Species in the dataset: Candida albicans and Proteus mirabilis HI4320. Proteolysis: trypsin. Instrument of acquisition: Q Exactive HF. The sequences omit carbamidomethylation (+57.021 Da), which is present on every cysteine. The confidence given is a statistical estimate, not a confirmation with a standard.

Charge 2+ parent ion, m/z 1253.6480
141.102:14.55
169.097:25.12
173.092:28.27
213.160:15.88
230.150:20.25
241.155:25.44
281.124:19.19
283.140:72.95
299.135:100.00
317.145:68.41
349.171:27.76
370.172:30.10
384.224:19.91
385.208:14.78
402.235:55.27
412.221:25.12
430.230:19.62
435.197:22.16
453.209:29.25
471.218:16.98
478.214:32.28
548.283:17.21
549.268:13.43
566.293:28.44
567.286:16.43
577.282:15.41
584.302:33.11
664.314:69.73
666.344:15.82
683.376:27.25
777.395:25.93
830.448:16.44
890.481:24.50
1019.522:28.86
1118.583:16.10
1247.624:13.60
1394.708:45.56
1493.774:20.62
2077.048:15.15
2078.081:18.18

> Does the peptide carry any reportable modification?
No, nothing to report.

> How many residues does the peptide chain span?
Its length is 24 residues.

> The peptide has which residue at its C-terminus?
K (lysine).

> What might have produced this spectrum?
ATSGIPANSTLVFEVELLSVESDK
P(correct): 99%

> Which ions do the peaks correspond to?
y3 +SDK	349.171
y4 +E	478.214
y5 +V	577.282
y6 +S	664.314
y7 +L	777.395
y8 +L	890.481
y9 +E	1019.522
y10 +V	1118.583
y11 +E	1247.624
y12 +F	1394.708
y13 +V	1493.774
y19	2077.048
b2 +AT	173.092
b4 +SG	317.145
b5 +I	430.230
b4-18	299.135
b5-18	412.221
a5	402.235
int PA-28	141.102
int PA	169.097
int LV	213.160
int PAN	283.140
int PANS	370.172
int PANST	471.218
int PANSTL	584.302

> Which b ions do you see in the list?
b2, b4 and b5.